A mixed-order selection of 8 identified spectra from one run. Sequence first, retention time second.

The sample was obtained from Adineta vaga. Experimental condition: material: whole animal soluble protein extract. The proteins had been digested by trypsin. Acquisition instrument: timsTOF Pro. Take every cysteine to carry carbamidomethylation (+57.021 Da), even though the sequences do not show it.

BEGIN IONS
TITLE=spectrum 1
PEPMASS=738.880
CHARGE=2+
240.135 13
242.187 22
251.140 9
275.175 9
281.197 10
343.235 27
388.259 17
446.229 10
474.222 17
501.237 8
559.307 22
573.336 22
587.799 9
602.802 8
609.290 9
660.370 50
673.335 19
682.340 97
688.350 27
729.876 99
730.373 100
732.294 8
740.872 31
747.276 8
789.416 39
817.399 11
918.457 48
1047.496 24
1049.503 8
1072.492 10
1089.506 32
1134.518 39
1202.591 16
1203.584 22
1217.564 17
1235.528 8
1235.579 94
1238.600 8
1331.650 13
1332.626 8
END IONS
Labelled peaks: {"y2 +QK": 275.18, "y3 +L": 388.26, "y5 +NA": 573.34, "y6 +S": 660.37, "y7 +E": 789.42, "y8 +E": 918.46, "y9 +E": 1047.50, "y10 +S": 1134.52, "y11 +T": 1235.58, "y12^2+ +K": 682.34, "b2 +LK": 242.19, "b3 +T": 343.24, "b5 +SE": 559.31, "b6 +E": 688.35, "b7 +E": 817.40, "b10 +SNA": 1089.51, "b11 +L": 1202.59, "y11-H2O": 1217.56, "y11-H2O^2+": 609.29, "y12-H2O^2+": 673.34, "b10-NH3": 1072.49, "precursor-H2O^2+": 729.88, "precursor-NH3^2+": 730.37, "KTSE internal": 446.23, "b11 M+1": 1203.58}
Top hit: LKTSEEESNALQK
Confidence: almost certain, 99%
Could also be: nothing close
Elution time: 12.0 minutes

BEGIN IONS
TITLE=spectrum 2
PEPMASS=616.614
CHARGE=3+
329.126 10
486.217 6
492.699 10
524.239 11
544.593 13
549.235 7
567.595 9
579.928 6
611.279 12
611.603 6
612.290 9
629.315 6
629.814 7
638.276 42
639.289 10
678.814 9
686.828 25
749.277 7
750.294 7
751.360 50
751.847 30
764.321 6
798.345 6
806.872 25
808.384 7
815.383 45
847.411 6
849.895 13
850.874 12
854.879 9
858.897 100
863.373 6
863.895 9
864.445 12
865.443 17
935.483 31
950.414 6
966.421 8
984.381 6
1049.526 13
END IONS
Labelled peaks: {"y4": 524.24, "y5 +N": 638.28, "y6 +L": 751.36, "y7 +I": 864.45, "y8 +A": 935.48, "y9 +N": 1049.53, "y11^2+ +AH": 629.32, "y12^2+ +D": 686.83, "y14^2+ +QE": 815.38, "y15^2+ +S": 858.90, "b9": 984.38, "b9^2+": 492.70, "b10^2+ +I": 549.24, "y7-NH3": 847.41, "y14-NH3^2+": 806.87, "y15-H2O^2+": 849.90, "b3-H2O": 329.13, "y11^2+ M+1": 629.81}
Top hit: MSQEDAHNAILNFDDK
Confidence: almost certain, 99%
Could also be: nothing close
Elution time: 45.5 minutes

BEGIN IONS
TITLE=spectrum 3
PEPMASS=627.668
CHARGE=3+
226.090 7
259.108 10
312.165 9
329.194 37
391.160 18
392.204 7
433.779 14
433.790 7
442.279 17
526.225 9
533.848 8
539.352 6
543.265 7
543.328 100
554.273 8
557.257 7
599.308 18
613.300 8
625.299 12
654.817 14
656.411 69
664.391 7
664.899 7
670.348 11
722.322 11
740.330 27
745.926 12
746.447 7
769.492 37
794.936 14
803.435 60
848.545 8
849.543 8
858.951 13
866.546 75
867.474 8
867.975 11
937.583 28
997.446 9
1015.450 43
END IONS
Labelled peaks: {"y3 +PGR": 329.19, "y4 +I": 442.28, "y5 +T": 543.33, "y6 +L": 656.41, "y7 +L": 769.49, "y8 +P": 866.55, "y8^2+": 433.78, "y9 +A": 937.58, "y12^2+ +FDK": 664.39, "y13^2+ +Y": 745.93, "y14^2+ +D": 803.44, "y15^2+ +Q": 867.47, "b3 +FQD": 391.16, "b8": 1015.45, "b10^2+ +PL": 613.30, "y3-NH3": 312.17, "y8-H2O": 848.55, "y14-NH3^2+": 794.94, "y15-NH3^2+": 858.95, "b2-NH3": 259.11, "b8-H2O": 997.45, "y12^2+ M+1": 664.90, "y8-H2O M+1": 849.54, "y15^2+ M+1": 867.98}
Top hit: FQDYFDKAPLLTIPGR
Confidence: almost certain, 99%
Could also be: nothing close
Elution time: 74.1 minutes

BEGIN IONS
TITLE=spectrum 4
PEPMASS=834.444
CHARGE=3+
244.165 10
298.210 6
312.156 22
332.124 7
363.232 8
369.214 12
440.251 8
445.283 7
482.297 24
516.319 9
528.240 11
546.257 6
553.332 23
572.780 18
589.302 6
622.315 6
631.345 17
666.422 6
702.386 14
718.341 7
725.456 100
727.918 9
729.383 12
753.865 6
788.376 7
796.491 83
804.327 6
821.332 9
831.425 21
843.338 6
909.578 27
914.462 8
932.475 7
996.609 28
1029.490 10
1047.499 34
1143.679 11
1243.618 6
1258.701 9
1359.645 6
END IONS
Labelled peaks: {"y2 +PK": 244.17, "y7": 725.46, "y7^2+": 363.23, "y8 +A": 796.49, "y9 +I": 909.58, "y10 +S": 996.61, "y11 +F": 1143.68, "y12 +D": 1258.70, "y14^2+ +PV": 727.92, "b3 +IIA": 298.21, "b4 +F": 445.28, "b5 +A": 516.32, "b6 +D": 631.35, "b7 +A": 702.39, "b8 +E": 831.43, "b9 +T": 932.48, "b10 +D": 1047.50, "b12 +PV": 1243.62, "b9-H2O": 914.46, "b10-H2O": 1029.49, "DPV internal": 312.16, "SIAP internal": 369.21, "PSLAI internal": 482.30, "PVDFS internal": 546.26}
Top hit: IIAFADAETDPVDFSIAPSLAIPK
Confidence: almost certain, 99%
Could also be: nothing close
Elution time: 95.2 minutes

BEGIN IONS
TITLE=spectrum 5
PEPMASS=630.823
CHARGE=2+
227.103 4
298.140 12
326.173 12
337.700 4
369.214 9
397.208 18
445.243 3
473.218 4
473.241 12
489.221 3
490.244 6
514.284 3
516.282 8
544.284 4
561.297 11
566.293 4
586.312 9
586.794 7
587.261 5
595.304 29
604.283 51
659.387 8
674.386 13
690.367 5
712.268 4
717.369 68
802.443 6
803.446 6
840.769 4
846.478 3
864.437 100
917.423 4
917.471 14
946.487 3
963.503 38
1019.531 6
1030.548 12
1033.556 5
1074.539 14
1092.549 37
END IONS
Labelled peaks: {"y3 +WER": 490.24, "y4 +N": 604.28, "y5 +I": 717.37, "y6 +F": 864.44, "y7 +V": 963.50, "y8 +E": 1092.55, "y9^2+ +P": 595.30, "b3 +APE": 298.14, "b4 +V": 397.21, "y3-NH3": 473.22, "y4-NH3": 587.26, "y7-NH3": 946.49, "y8-H2O": 1074.54, "y9-NH3^2+": 586.79, "a4": 369.21, "PE internal": 227.10, "PEV internal": 326.17, "PEVF internal": 473.24}
Top hit: APEVFINWER
Confidence: almost certain, 99%
Could also be: nothing close
Elution time: 59.8 minutes

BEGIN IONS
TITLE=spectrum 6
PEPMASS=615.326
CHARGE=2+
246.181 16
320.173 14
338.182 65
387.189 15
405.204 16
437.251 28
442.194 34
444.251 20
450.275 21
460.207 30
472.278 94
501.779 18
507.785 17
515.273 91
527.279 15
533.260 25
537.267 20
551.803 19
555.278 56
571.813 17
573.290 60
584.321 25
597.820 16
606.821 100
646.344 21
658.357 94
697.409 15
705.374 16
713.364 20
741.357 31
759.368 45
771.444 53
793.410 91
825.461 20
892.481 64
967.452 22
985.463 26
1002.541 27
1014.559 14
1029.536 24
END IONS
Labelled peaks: {"y3 +EEK": 405.20, "y4 +Q": 533.26, "y5 +L": 646.34, "y6 +F": 793.41, "y7 +V": 892.48, "y8 +H": 1029.54, "y8^2+": 515.27, "y9^2+ +L": 571.81, "b3 +SLH": 338.18, "b4 +V": 437.25, "b5 +F": 584.32, "b6 +L": 697.41, "b7 +Q": 825.46, "y3-H2O": 387.19, "b3-H2O": 320.17, "precursor-NH3^2+": 606.82}
Top hit: SLHVFLQEEK
Confidence: highly likely, 90%
Could also be: nothing close
Likely co-fragmented peptide: ESDKIWPEVK (2+, m/z 615.82): y2 246.18, b4 460.21, y4 472.28, b5 573.29, y5 658.36, b6 759.37, y6 771.44, b8 985.46, y8 1014.56
Elution time: 33.0 minutes

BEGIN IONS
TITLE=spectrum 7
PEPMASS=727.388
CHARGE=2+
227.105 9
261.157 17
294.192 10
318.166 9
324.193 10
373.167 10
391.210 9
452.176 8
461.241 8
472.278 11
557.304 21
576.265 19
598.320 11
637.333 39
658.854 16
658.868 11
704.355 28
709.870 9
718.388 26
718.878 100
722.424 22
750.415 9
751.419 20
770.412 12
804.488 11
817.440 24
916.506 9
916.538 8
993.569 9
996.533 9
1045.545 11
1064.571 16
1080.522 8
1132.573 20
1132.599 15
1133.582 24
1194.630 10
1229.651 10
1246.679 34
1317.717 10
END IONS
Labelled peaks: {"y2 +NK": 261.16, "y4 +AE": 461.24, "y5 +D": 576.27, "y6 +K": 704.36, "y7 +I": 817.44, "y8 +V": 916.51, "y9 +E": 1045.55, "y10 +S": 1132.57, "y12^2+ +AI": 658.85, "b6": 637.33, "b7 +I": 750.42, "b10 +KDA": 1064.57, "y3-NH3": 373.17, "b4-H2O": 391.21, "a3": 294.19, "a7": 722.42, "precursor-H2O^2+": 718.39, "precursor-NH3^2+": 718.88, "y10 M+1": 1133.58}
Top hit: HAISEVIKDAENK
Confidence: almost certain, 99%
Could also be: nothing close
Elution time: 28.3 minutes

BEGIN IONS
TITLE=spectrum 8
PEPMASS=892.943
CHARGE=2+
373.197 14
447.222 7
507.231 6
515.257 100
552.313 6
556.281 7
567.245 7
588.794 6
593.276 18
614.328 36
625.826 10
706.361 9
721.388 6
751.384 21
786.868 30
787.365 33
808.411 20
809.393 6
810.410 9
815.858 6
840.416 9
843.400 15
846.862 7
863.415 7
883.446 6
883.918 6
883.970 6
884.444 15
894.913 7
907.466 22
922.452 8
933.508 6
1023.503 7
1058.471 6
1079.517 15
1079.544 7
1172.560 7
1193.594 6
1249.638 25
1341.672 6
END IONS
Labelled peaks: {"y4": 515.26, "y5 +V": 614.33, "y6 +H": 751.38, "y7 +G": 808.41, "y8 +V": 907.47, "y10 +GD": 1079.52, "y12 +GI": 1249.64, "y14^2+ +CY": 786.87, "y15^2+ +I": 843.40, "b3 +VIC": 373.20, "b5 +YG": 593.28, "b6 +I": 706.36, "precursor-NH3^2+": 884.44, "y14^2+ M+1": 787.37}
Top hit: VICYGIGDVGHVPQDR
Confidence: almost certain, 99%
Could also be: nothing close
Elution time: 45.2 minutes